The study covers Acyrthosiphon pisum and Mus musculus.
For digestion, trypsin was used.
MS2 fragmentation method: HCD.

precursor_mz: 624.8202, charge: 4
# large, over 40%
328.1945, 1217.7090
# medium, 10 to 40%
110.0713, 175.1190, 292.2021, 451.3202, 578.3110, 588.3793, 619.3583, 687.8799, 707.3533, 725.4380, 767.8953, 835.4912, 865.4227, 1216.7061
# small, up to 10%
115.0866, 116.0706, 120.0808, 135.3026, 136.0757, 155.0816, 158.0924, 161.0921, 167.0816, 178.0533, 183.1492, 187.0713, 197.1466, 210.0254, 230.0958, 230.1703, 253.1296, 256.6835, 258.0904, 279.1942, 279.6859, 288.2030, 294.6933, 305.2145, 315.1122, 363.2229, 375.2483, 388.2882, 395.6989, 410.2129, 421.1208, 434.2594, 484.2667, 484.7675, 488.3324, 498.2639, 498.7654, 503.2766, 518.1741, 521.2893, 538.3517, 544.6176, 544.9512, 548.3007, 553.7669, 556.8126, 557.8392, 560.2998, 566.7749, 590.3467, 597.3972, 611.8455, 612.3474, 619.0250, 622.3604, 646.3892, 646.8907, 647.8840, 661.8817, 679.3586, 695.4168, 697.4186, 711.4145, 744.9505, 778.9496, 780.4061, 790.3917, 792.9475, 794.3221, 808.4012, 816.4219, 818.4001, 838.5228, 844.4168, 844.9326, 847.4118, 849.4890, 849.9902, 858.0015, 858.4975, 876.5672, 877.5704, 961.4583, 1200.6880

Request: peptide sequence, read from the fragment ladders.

Precursor (4+) at m/z 624.8202: neutral mass 2495.252 Da.

y ladder from the C-terminus, baseline water + proton = 19.018:
y1 451.3202: +432.3024 = K(+304.21)
y2 588.3793: +137.0591 = H
y3 725.4380: +137.0587 = H
y4 838.5228: +113.0848 = L/I
Delta (MH+ - last y): 1657.74 = a stretch that the mass alone does not identify

b ladder, starting at 1.007 for a proton, read from the N-terminus:
b1 434.2594: +433.2521 = E with the terminal +304.21
b2 521.2893: +87.0299 = S
b3 578.3110: +57.0217 = G
b4 707.3533: +129.0423 = E
b5 808.4012: +101.0479 = T
b6 865.4227: +57.0215 = G

Joining the ladders at b 865.4227 and y 838.5228: 793.32 = a stretch that the mass alone does not identify

That gives (tmtpro)-ESGETG[gap 793.32]LHHK(tmtpro); these steps do not settle the rest. Leu and Ile weigh the same, so both are written L.

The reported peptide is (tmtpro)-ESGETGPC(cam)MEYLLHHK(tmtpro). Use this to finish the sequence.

793.32: PC(cam)MEYL, 793.314 by calculation
The peptide's calculated mass is 2495.243 Da.

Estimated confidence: confident
Peak labels:
110.0713,H immonium
136.0757,Y immonium
294.6933,y2++
305.2145,cleaved tag
315.1122,internal GPC(cam)
363.2229,y3++
421.1208,internal C(cam)ME
434.2594,b1
451.3202,y1
503.2766,b2-H2O
518.1741,internal PC(cam)ME
521.2893,b2
544.6176,y10+++
544.9512,y10+++ 13C
557.8392,y6++
560.2998,b3-H2O
578.3110,b3
588.3793,y2
622.3604,y7++
679.3586,a4
687.8799,y8++
707.3533,b4
725.4380,y3
767.8953,y9++
780.4061,a5
790.3917,b5-H2O
794.3221,internal PC(cam)MEYL
808.4012,b5
816.4219,y10++
838.5228,y4
844.9326,y11++
847.4118,b6-H2O
865.4227,b6